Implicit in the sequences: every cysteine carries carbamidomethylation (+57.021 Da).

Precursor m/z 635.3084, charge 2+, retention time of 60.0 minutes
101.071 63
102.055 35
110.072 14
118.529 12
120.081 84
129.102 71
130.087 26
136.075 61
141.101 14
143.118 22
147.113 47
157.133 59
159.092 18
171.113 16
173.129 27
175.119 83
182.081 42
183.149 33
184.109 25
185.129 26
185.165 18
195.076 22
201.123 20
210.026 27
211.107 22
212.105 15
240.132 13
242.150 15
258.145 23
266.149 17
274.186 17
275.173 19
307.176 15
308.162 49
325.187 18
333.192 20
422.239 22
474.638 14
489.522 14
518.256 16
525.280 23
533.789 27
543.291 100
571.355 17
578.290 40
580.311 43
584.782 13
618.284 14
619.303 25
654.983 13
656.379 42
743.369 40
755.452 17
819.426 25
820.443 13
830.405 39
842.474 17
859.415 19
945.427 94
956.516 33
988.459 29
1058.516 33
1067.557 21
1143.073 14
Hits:
- NPIDSYSAFQK: 99%
PTMs: none
Calculated monoisotopic mass: 1268.6037 Da
Precursor mass error: -1.2 ppm
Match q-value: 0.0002
From protein: AMP-dependent synthetase/ligase domain-containing protein (AXG93_333s1060, A0A176VUG2)
Protein positions: 118-128
Observed mass: 1268.602 Da
Matched peaks:
945.427: y8
120.081: immonium F
129.102: y1-H2O
101.071: immonium Q
136.075: immonium Y
308.162: b3-NH3
147.113: y1
580.311: y5
578.290: y10²⁺
743.369: y6
830.405: y7
1058.516: y9
130.087: y1-NH3
184.109: a2
258.145: y2-NH3
195.076: b2-NH3
422.239: y3
275.173: y2
325.187: b3
212.105: b2
307.176: b3-H2O

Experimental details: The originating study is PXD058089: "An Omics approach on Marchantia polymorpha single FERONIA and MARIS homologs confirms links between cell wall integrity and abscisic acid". Species sampled: Marchantia polymorpha. Proteins were digested with trypsin. Recorded with HCD fragmentation (instrument: Q Exactive Plus).